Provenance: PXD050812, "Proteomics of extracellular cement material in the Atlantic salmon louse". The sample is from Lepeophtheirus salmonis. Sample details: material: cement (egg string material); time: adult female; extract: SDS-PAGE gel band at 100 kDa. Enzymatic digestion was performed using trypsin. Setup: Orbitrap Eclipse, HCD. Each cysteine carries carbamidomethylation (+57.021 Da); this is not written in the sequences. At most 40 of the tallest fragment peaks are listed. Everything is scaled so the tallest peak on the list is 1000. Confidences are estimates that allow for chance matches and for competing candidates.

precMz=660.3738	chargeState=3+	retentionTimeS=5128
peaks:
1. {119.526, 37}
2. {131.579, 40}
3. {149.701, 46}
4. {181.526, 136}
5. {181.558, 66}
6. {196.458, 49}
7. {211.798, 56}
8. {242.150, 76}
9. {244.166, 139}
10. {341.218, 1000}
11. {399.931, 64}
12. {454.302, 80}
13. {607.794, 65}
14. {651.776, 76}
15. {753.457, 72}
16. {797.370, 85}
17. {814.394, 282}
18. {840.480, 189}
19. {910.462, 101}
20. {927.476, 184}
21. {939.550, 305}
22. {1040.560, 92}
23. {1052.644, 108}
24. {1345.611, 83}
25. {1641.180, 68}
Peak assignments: 244.166 (y2 +PK) | 341.218 (y3 +P) | 454.302 (y4 +I) | 753.457 (y7 +EVA) | 840.480 (y8 +S) | 939.550 (y9 +V) | 1052.644 (y10 +I) | 242.150 (b2 +LQ) | 814.394 (b7) | 927.476 (b8 +I) | 1040.560 (b9 +I) | 797.370 (b7-NH3)
Assignment: LQSEIENIIVSEVAIPPK
Estimated probability: 99%
PTMs: none
Chemical formula: C89H151N21O29
Precursor error: +0.5 ppm
Intensity explained: 75%
Bond coverage: 9 of 17
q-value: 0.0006
Stretches of unproven order: L1-Q2, S3-N7, E12-A14, P17-K18